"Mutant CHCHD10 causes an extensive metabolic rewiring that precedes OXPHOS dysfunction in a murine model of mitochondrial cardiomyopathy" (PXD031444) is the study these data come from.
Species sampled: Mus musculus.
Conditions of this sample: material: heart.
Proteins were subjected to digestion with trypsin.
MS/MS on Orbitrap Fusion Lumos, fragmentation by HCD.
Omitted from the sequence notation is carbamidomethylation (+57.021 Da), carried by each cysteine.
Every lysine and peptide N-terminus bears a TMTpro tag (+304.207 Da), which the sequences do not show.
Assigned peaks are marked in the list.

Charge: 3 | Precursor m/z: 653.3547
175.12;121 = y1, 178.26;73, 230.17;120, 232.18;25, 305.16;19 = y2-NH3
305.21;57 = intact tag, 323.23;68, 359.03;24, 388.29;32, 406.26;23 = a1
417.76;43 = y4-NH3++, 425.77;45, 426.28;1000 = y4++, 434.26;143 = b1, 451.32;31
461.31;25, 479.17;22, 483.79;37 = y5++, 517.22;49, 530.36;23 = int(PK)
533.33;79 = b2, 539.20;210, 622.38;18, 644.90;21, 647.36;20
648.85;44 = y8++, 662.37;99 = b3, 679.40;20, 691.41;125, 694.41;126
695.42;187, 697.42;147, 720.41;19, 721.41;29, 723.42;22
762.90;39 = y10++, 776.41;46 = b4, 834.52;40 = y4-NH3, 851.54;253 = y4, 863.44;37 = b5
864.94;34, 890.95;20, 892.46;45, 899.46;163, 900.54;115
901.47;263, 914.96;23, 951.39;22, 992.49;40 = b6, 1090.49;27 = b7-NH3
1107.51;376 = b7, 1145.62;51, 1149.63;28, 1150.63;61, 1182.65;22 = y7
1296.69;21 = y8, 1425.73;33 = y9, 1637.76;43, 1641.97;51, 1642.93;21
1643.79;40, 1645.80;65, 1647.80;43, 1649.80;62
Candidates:
1. EVENSEDPKFR (0.99)
PTMs: only the fixed ones | Elemental formula: C73[13C]14H138N18[15N]4O28 | Precursor mass error: +1.1 ppm | Matched intensity: 50% | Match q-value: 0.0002 | Protein: Vinculin (Vcl, Q64727) | Neutral mass: 1957.042 Da | Residues the ladder does not order: P8-F10